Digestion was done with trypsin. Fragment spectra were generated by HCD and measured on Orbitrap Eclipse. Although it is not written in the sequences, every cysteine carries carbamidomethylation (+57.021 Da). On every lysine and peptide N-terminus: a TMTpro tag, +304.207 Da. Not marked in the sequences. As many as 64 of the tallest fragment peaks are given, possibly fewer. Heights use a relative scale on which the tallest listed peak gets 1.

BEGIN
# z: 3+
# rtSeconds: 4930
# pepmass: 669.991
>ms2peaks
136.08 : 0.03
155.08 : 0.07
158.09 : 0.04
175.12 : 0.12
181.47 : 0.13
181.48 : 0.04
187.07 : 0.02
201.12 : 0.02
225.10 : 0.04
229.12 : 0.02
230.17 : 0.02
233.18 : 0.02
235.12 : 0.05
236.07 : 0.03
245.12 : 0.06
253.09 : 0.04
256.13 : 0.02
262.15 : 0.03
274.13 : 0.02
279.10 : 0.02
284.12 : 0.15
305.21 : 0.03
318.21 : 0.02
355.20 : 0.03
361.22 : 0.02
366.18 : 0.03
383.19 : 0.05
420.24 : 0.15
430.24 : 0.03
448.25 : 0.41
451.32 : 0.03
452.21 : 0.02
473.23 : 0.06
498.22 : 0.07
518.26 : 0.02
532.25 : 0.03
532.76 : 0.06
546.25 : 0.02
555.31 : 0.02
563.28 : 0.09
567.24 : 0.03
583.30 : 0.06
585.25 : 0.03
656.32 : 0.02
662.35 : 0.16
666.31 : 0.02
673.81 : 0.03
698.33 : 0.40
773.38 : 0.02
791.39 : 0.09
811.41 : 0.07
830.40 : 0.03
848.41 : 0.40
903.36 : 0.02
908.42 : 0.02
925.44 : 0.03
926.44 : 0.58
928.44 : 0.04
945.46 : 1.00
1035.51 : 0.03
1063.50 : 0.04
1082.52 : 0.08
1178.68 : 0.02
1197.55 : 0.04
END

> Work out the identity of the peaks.
945.46  y9
926.44  b5
448.25  y4
848.41  y8
698.33  b3
662.35  y6
284.12  int(PGE)
420.24  b1
175.12  y1
563.28  y5
791.39  y7
1082.52  y10
498.22  int(PGEVD)
155.08  int(PG)
811.41  b4
245.12  y2-NH3
583.30  b2
532.76  y10-H2O 2+
473.23  y9 2+
235.12  int(HP)
383.19  int(PGEV)
158.09  y1-NH3
1063.50  b6
253.09  int(DH)
225.10  int(DH-CO)
928.44  y9-NH3
1197.55  y11
305.21  tag ion
430.24  y4-H2O
830.40  y8-H2O
532.25  b6 2+
136.08  imm. Y
262.15  y2
366.18  int(LDH)
1035.51  a6
673.81  b9 2+
585.25  int(PGEVDS)
555.31  a2
229.12  int(DL)
279.10  int(YD)
361.22  y3
187.07  int(GE)
546.25  y5-NH3
908.42  b5-H2O
773.38  y7-H2O
201.12  int(DL-CO)

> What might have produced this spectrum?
{"DYDLDHPGEVDSVSR": "99%"}

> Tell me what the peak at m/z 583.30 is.
The signal at m/z 583.30 is annotated b2: the first 2 residues (DY), charge 1+.

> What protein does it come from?
SURP and G-patch domain-containing protein 2 (Sugp2, Q8CH09, Mus musculus), residues 181 to 195.

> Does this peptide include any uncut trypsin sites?
None were missed.

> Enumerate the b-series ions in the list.
b1, b2, b3, b4, b5, b6 and b9.